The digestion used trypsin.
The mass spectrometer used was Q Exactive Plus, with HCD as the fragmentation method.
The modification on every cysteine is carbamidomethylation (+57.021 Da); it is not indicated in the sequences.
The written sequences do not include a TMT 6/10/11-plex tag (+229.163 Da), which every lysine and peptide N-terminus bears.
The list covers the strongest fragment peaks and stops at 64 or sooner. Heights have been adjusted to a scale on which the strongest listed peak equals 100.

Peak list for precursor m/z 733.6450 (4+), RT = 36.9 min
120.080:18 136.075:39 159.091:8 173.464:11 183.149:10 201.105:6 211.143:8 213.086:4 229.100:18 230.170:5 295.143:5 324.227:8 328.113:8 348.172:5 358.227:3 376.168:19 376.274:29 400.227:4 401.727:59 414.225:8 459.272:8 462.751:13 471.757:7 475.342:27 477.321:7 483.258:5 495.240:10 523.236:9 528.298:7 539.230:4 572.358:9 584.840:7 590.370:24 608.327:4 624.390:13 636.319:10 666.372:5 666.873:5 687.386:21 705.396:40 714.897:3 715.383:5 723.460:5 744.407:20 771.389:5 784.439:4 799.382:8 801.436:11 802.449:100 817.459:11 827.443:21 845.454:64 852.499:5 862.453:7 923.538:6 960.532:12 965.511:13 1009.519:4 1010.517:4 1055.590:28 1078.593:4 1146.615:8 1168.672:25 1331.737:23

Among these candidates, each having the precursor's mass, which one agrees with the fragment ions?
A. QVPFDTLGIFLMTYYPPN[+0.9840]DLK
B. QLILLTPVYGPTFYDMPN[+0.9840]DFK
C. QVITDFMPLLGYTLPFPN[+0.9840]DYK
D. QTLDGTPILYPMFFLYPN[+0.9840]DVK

Candidate D. Per candidate, the matched b and y ions number 2 for A, 2 for B, 2 for C and 18 for D.

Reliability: almost certain, 99%
Assignments: 376.274 -> y1; 475.342 -> y2; 590.370 -> y3; 705.396 -> y4; 802.449 -> y5; 401.727 -> y5(2+); 965.511 -> y6; 483.258 -> y6(2+); 1078.593 -> y7; 358.227 -> b1; 459.272 -> b2; 572.358 -> b3; 687.386 -> b4; 744.407 -> b5; 845.454 -> b6; 1055.590 -> b8; 1168.672 -> b9; 1331.737 -> b10; 784.439 -> y5-H2O; 827.443 -> b6-H2O; 817.459 -> a6; 183.149 -> int PI-CO; 201.105 -> int PM-CO; 211.143 -> int PI; 213.086 -> int PN[+0.9840]; 229.100 -> int PM; 295.143 -> int FF; 324.227 -> int PIL; 328.113 -> int PN[+0.9840]D; 376.168 -> int PMF; 523.236 -> int PMFF; 539.230 -> int YPMF; 636.319 -> int PMFFL; 715.383 -> int PILYPM; 799.382 -> int PMFFLY; 120.080 -> immonium F; 136.075 -> immonium Y; 230.170 -> cleaved tag